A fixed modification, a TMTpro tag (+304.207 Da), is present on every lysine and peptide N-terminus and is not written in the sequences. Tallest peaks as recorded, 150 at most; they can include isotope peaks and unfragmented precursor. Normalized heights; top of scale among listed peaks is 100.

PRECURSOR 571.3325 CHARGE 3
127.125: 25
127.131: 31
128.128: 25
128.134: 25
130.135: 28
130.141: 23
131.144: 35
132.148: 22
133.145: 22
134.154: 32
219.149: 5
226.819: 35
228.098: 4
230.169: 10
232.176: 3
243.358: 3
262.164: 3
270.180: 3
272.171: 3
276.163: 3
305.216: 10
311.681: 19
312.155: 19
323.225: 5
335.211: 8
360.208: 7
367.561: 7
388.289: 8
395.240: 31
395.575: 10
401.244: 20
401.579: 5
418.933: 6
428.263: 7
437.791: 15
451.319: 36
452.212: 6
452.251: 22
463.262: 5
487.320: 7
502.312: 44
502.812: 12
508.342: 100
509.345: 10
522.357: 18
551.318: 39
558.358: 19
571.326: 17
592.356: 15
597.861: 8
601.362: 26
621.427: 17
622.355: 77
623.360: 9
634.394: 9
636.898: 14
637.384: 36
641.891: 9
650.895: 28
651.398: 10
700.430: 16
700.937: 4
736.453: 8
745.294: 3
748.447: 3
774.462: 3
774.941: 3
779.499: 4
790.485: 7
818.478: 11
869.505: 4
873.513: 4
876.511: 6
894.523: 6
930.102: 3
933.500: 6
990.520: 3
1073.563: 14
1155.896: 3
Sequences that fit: {"M[+15.9949]VAPVDGTIGK": 0.99}
Mods: oxidation on M1
Formula: C63[13C]14H132N14[15N]4O22S
Calculated mass: 1710.9835 Da
Error: -4.6 ppm
Intensity explained: 57%
Cleavages seen: 9 of 10
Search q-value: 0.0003
Precursor neutral mass: 1710.976 Da
Ions assigned: tag reporter (127.13) | tag reporter (127.13) | tag reporter (128.13) | tag reporter (128.13) | tag reporter (130.14) | tag reporter (130.14) | tag reporter (131.14) | tag reporter (132.15) | tag reporter (133.15) | tag reporter (134.15) | whole tag (305.22) | int. PVD (312.16) | y1+ (451.32) | b1+ (452.25) | b2-CH4SO+ (487.32) | y2+ (508.34) | y2+ isotope (509.35) | b2+ (551.32) | b3-CH4SO+ (558.36) | y3+ (621.43) | b3+ (622.36) | b3+ isotope (623.36) | y5+ (779.50) | a5+ (790.49) | b5+ (818.48) | b6-CH4SO+ (869.51) | y6-H2O+ (876.51) | y6+ (894.52) | b6+ (933.50) | b7+ (990.52) | b8-H2O+ (1073.56)

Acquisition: Proteins were proteolysed with trypsin. MS instrument: Orbitrap Fusion Lumos.